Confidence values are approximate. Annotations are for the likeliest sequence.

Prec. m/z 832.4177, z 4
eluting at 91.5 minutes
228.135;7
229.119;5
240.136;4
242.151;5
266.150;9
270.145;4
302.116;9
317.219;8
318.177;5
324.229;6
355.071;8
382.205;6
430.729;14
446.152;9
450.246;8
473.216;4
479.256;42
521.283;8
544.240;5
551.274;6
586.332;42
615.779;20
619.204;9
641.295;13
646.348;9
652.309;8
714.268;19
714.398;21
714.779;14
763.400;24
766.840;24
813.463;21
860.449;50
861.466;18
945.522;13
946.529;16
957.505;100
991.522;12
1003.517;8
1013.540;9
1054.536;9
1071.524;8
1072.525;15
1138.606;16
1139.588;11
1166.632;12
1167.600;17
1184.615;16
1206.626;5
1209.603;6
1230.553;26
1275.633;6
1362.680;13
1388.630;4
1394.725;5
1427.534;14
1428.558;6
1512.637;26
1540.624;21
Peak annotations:
- y11, 1230.553
- y15++, 766.840
- y11++, 615.779
- b12, 1184.615
- y3, 450.246
- b11, 1071.524
- y5, 652.309
- b5, 473.216
- y13, 1388.630
Leading candidate: GNPGFSGLNLNIPILSSLGSSAPSEGHASDFQR
Estimated probability: 90%
Modified residues: none | Formula: C144H224N42O49 | Precursor error: +2.7 ppm | Share of listed intensity explained: 14% | Cleavages seen: 8 of 32 | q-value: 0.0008 | Protein's organism: Mus musculus | Neutral mass: 3325.642 Da | Residues whose order the peaks leave open: G1-F5, S6-N11, P13-L18, G19-S20, S21-A22, P23-A28, S29-D30, F31-R33

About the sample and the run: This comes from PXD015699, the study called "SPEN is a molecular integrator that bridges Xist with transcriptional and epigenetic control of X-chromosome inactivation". The sample was prepared from Mus musculus. Conditions of this sample: material: nuclear extract; extract: GFP-trap immunoprecipitate. Enzyme: trypsin. Acquisition details: instrument Q Exactive HF-X, fragmentation HCD.